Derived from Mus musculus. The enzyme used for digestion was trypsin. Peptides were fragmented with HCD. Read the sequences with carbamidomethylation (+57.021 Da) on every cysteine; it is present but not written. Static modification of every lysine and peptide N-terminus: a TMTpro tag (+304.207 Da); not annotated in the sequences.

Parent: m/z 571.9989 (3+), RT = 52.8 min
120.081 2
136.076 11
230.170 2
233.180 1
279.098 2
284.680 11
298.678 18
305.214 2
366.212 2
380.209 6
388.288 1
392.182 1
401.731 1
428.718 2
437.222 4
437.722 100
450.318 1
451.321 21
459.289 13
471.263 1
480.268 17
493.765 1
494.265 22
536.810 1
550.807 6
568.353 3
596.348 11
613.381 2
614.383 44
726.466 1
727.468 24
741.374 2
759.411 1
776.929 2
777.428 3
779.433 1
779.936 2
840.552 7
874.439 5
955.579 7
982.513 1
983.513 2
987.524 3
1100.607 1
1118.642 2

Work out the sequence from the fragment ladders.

In neutral form, the 3+ precursor at m/z 571.9989 has a mass of 1712.975 Da.

y ladder, starting at 19.018 for water plus a proton, read from the C-terminus:
y1 451.321: +432.303 = K(+304.21)
y2 614.383: +163.062 = Y
y3 727.468: +113.085 = L/I
y4 840.552: +113.084 = L/I
y5 955.579: +115.027 = D
y6 1118.642: +163.063 = Y
Remaining mass between the last y ion and MH+: 595.34 = a gap, perhaps Q + Y, after taking off the terminal +304.21

The b series is read from the N-terminus and starts from a proton (1.007):
b2 459.289: +458.282 = a gap, perhaps G + P, after taking off the terminal +304.21
b3 596.348: +137.059 = H
b4 759.411: +163.063 = Y
b5 874.439: +115.028 = D
b6 987.524: +113.085 = L/I
b7 1100.607: +113.083 = L/I
Last b ion to MH+ minus water: 595.36 = a gap, perhaps K(+304.21) + Y

Partial sequence: <458.282>HYDLLYK. Each L may be isoleucine.

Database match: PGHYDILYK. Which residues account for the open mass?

[TMTpro]-PG weighs 458.281, for the gap of 458.282.
The peptide's calculated mass is 1712.975 Da.

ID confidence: almost certain
Assignments: 451.321: y1, 614.383: y2, 727.468: y3, 840.552: y4, 955.579: y5, 1118.642: y6, 459.289: b2, 596.348: b3, 298.678: b3 2+, 759.411: b4, 380.209: b4 2+, 874.439: b5, 437.722: b5 2+, 987.524: b6, 494.265: b6 2+, 1100.607: b7, 550.807: b7 2+, 428.718: b5-H2O 2+, 568.353: a3, 279.098: internal YD, 392.182: internal YDI, 136.076: Y immonium, 305.214: intact tag